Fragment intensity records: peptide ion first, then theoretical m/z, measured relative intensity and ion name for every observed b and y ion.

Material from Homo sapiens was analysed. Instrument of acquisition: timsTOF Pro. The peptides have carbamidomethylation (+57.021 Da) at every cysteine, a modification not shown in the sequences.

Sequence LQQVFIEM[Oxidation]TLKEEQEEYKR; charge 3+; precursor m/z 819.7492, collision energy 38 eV
'242.150' '300' b2+
'370.208' '458' b3+
'466.277' '368' y3+
'616.345' '484' b5+
'724.362' '442' y5+
'729.429' '583' b6+
'803.413' '510' b13++
'852.421' '558' y6+
'864.909' '547' y13++
'921.451' '400' y14++
'981.464' '547' y7+
'994.985' '484' y15++
'996.485' '825' b16++
'1005.507' '515' b8+
'1044.520' '999' y16++
'1106.555' '205' b9+
'1108.549' '415' y17++
'1238.601' '289' y9+
'1351.685' '342' y10+
'1452.733' '741' y11+

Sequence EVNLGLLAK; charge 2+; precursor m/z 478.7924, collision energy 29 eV
'331.234' '369' y3+
'343.161' '354' b3+
'444.318' '369' y4+
'456.245' '261' b4+
'501.340' '999' y5+
'614.424' '455' y6+
'728.466' '673' y7+
'739.435' '272' b7+
'827.535' '283' y8+

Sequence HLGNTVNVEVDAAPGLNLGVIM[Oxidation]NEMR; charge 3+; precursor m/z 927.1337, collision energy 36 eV
'532.280' '576' b10++
'549.245' '715' y4+
'589.794' '759' b11++
'622.331' '803' b6+
'625.312' '746' b12++
'696.280' '544' y5+
'730.373' '873' y13++
'736.374' '487' b7+
'765.892' '569' y14++
'809.364' '778' y6+
'835.442' '999' b8+
'851.431' '816' b17++
'908.433' '683' y7+
'964.485' '512' b9+
'965.454' '651' y8+
'1078.538' '329' y9+
'1079.535' '139' y20++
'1129.069' '335' y21++
'1320.654' '322' b13+
'1321.667' '221' y25++

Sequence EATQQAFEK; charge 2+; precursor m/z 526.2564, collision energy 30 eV
'302.135' '883' b3+
'423.224' '782' y3+
'494.261' '945' y4+
'622.320' '999' y5+
'750.378' '217' y6+
'851.426' '681' y7+
'905.400' '798' b8+

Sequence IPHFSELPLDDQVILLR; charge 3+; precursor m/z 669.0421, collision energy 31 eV
'514.371' '823' y4+
'591.348' '570' y10++
'613.440' '908' y5+
'696.843' '725' b12++
'711.346' '626' b6+
'741.498' '436' y6+
'746.378' '612' b13++
'802.920' '999' b14++
'824.430' '584' b7+
'856.525' '640' y7+
'971.552' '676' y8+
'1034.567' '697' b9+
'1149.594' '443' b10+